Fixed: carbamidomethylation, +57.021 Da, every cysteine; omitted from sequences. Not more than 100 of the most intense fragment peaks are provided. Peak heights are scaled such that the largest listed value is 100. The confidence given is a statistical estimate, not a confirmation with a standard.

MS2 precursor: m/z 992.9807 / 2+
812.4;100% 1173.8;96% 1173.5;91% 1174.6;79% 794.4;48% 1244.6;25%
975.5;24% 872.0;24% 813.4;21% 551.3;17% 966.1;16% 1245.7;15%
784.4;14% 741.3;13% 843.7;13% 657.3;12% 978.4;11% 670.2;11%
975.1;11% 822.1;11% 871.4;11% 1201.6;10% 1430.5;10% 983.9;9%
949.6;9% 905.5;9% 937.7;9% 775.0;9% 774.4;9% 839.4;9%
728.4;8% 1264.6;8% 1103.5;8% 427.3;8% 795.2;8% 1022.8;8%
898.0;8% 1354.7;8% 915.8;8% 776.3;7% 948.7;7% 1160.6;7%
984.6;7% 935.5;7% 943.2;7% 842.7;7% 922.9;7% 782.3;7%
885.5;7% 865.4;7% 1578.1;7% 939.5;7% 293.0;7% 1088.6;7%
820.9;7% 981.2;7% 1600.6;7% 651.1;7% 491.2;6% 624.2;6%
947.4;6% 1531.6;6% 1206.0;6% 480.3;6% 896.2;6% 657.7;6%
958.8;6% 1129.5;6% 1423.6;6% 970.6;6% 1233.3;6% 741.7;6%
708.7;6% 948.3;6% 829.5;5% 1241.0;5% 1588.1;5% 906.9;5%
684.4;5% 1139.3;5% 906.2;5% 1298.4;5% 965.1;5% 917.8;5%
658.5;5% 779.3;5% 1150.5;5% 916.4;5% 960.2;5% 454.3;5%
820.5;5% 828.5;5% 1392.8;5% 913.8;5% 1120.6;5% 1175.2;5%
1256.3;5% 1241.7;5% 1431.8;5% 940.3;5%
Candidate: DGAPLTDAAPPEEAVSAAFR 0.99
Precursor mass error: -3.5 ppm
Matched intensity: 35%
Cleavages seen: 8 of 19
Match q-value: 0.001
Organism: Prymnesium parvum
Measured neutral mass: 1983.947 Da
Fragment annotation:
| m/z | ion |
|---|---|
| 812.4 | b9 |
| 1173.8 | y11 |
| 794.4 | b9-H2O |
| 1244.6 | y12 |
| 813.4 | b9 iso1 |
| 551.3 | y5 |
| 1245.7 | y12 iso1 |
| 784.4 | a9 |
| 741.3 | b8 |
| 670.2 | b7 |
| 871.4 | y17++ |
| 1430.5 | y14 |
| 983.9 | p-H2O++ |
| 1264.6 | b13 |
| 795.2 | b9-H2O iso1 |
| 1531.6 | y15 |
| 454.3 | b5 |

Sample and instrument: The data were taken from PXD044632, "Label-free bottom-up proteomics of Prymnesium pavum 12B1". Sample species: Prymnesium parvum. Conditions of this sample: strain: 12B1; material: lyophilized cell pellet; extract: tryptic peptides (urea/SDS lysate). Proteins were proteolysed with trypsin. Instrument used: Orbitrap Fusion. Fragmentation used: CID. Fragment m/z values are accurate only to about 0.5.